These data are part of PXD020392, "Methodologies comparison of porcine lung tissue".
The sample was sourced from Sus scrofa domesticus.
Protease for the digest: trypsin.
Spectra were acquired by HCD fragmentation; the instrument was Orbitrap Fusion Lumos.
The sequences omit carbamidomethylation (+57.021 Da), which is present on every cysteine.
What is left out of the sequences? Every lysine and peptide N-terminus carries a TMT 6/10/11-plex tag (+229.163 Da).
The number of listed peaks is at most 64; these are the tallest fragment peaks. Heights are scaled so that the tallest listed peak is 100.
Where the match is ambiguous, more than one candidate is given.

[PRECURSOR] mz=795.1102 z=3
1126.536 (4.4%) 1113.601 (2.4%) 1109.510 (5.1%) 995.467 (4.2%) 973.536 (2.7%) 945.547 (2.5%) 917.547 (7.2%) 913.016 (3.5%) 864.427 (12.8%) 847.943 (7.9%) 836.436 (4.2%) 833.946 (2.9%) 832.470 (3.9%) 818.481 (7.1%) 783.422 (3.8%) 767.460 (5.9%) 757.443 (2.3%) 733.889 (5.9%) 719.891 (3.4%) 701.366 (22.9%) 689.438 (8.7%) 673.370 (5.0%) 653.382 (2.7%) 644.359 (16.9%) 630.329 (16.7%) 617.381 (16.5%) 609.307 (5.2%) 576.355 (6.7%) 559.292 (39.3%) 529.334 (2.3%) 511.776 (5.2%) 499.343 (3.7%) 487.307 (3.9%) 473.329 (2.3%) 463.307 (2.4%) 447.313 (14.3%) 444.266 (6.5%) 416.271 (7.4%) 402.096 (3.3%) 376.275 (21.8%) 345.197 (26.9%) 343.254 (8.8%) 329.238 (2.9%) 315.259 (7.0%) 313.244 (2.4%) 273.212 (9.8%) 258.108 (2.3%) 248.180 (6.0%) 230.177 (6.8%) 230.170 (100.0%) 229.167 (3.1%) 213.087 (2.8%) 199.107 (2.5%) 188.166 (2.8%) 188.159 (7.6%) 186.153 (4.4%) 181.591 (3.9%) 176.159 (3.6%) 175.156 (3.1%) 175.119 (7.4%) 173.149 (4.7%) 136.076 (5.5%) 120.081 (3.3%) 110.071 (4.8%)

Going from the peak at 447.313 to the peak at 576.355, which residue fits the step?
Here the gap is 129.042, a match for glutamate (E) with its residue mass of 129.043.

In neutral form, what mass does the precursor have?
2382.309 Da, from (m/z − 1.00728) × 3.

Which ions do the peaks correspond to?
136.076 (Y immonium), 230.170 (tag ion), 258.108 (int DAA), 345.197 (b_1), 376.275 (y_1), 416.271 (a_2), 444.266 (b_2), 447.313 (y_2), 559.292 (b_3), 576.355 (y_3), 630.329 (b_4), 673.370 (a_5), 689.438 (y_4), 701.366 (b_5), 733.889 (b_9^2), 783.422 (b_10^2), 818.481 (y_5), 836.436 (a_6), 847.943 (b_11^2), 864.427 (b_6), 913.016 (y_12^2), 917.547 (y_6), 995.467 (b_7), 1109.510 (b_8)

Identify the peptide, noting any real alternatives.
DVDAAYMNKVELEAK - 0.99
Likely interfering peptide: IWDISQPGSK/2 at m/z 794.96, with 463.307 (y_2), 529.334 (b_2), 617.381 (y_4), 644.359 (b_3), 757.443 (b_4), 832.470 (y_6)